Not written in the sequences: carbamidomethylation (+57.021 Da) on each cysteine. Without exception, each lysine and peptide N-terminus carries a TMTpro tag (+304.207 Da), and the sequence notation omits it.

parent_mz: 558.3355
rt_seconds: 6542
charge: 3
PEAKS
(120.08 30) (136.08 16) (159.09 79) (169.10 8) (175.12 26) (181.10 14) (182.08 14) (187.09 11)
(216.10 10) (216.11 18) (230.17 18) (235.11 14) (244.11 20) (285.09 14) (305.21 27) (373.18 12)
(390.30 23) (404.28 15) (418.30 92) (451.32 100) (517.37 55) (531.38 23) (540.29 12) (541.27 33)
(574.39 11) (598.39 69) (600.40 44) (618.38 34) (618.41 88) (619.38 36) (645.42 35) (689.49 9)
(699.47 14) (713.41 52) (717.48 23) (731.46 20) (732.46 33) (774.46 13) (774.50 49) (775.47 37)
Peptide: LVTVGWDFK, probability 99%
Elemental formula: C68[13C]14H127N13[15N]4O19
Precursor error: +0.1 ppm
Share of listed intensity explained: 63%
Order not fixed by the main ion series: none
Fragment annotation:
- 451.32: y1
- 418.30: b1
- 618.41: b3
- 159.09: Imm-W
- 598.39: y2
- 517.37: b2
- 713.41: y3
- 774.50: b5
- 600.40: b3-H2O
- 120.08: Imm-F
- 305.21: whole tag
- 390.30: a1
- 717.48: b4
- 244.11: int(GW)
- 216.11: int(GW-CO)
- 699.47: b4-H2O
- 689.49: a4

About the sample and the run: Biological source: Mus musculus. Sample conditions: material: chondrocytes; extract: total protein (unenriched); fraction: 09. Cleavage enzyme: trypsin. Mass spectrometer used: Orbitrap Fusion Lumos.